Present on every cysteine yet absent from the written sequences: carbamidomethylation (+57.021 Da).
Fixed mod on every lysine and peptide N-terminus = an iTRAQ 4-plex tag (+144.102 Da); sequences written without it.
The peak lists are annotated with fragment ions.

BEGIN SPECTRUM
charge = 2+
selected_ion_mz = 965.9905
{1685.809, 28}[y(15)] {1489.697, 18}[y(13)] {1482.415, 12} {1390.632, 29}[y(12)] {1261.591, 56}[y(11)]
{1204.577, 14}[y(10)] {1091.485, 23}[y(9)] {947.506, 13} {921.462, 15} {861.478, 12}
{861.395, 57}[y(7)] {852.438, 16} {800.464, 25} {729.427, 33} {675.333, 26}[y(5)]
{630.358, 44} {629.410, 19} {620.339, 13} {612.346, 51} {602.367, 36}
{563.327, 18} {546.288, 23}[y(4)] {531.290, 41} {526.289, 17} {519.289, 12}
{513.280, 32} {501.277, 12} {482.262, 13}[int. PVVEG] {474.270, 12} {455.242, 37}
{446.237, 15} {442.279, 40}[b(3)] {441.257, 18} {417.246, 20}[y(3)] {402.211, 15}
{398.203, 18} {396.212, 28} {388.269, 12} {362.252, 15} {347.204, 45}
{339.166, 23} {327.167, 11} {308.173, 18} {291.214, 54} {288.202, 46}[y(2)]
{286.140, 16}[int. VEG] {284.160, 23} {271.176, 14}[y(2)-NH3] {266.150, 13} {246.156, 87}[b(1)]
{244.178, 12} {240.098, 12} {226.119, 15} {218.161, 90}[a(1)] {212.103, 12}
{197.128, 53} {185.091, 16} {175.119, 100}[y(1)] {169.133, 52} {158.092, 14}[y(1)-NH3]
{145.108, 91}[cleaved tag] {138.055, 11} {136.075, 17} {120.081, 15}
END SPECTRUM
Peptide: TPVVEGLTEGEEEELR - confident, 99%
Monoisotopic mass: 1929.9653 Da; Intensity explained: 45%; Backbone bonds with an ion: 12 of 15; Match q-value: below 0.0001; From protein: Tumor protein D54 (Tpd52l2, Q9CYZ2); Residues: 35-50; Measured neutral mass: 1929.966 Da; Residues whose order the peaks leave open: P2-V3, T8-E9, G10-E11

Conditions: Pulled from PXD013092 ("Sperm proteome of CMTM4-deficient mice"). Sample origin: Mus musculus. Experimental condition: material: sperm; itraq mix: Cmtm4 knockout and wild type. The enzyme used for digestion was trypsin. The instrument in this experiment was Q Exactive.